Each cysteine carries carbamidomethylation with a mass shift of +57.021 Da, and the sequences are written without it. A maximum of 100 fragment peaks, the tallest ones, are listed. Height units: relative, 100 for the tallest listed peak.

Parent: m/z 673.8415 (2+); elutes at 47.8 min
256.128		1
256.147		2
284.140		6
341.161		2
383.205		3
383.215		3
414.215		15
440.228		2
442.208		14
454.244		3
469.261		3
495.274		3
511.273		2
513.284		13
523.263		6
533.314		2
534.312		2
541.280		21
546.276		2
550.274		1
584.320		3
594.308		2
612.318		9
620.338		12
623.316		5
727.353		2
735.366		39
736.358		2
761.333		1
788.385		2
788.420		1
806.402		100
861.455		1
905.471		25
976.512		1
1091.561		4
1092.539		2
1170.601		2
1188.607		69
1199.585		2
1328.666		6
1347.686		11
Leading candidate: TGPWVAN[Deamidated]SASTVR [very strong]
Elemental formula: C58H91N17O20
Calculated mass: 1345.6626 Da
Matched intensity: 89%
Bond coverage: 8 of 12
Observed mass: 1345.668 Da
Order not fixed by the main ion series: A9-R13
Peak assignments: b3 256.128, int PW-CO 256.147, int PW 284.140, int GPW 341.161, a4 414.215, int GPWV 440.228, b4 442.208, int PWVA 454.244, a5 513.284, b5-H2O 523.263, y5 533.314, b5 541.280, y10 2+ 546.276, a6 584.320, b6-H2O 594.308, b6 612.318, y6 620.338, y12 2+ 623.316, b7 727.353, y7 735.366, y8-H2O 788.385, y8 806.402, y9 905.471, y10 1091.561, y11-H2O 1170.601, y11 1188.607

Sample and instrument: Proteins were digested with trypsin. What were the spectra measured on? timsTOF HT.